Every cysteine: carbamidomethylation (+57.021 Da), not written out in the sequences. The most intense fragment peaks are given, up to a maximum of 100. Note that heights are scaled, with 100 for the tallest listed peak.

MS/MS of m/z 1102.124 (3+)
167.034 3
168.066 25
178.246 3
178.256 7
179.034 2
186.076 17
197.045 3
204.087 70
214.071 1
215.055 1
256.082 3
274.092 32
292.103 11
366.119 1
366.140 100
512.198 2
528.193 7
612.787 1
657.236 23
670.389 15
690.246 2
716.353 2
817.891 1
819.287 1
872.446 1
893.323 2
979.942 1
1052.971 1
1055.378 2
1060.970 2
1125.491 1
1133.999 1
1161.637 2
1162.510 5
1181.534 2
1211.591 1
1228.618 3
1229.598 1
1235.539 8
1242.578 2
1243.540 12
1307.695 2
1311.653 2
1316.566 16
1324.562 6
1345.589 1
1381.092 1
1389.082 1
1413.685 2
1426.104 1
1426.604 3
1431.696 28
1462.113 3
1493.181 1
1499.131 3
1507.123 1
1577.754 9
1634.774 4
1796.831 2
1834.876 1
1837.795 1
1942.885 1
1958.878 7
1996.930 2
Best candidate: ENISDPTSPLR carrying about 2076 Da of N-glycan of unsettled composition
Reliability: 0.90
Peaks accounted for: 168.066 [ox HexNAc-2H2O], 186.076 [ox HexNAc-H2O], 204.087 [ox HexNAc], 274.092 [ox NeuAc-H2O], 292.103 [ox NeuAc], 366.140 [ox HexHexNAc], 528.193 [ox Hex2HexNAc], 657.236 [ox HexHexNAcNeuAc], 670.389 [y6+], 716.353 [Y1++], 817.891 [Y2++], 872.446 [y8+], 979.942 [Y4++], 1060.970 [Y5++], 1228.618 [Y0+], 1431.696 [Y1+], 1634.774 [Y2+], 1796.831 [Y3+], 1958.878 [Y4+]

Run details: Species: Homo sapiens. Protease: trypsin. Fragmentation was carried out by HCD, with Orbitrap Fusion Lumos as the instrument.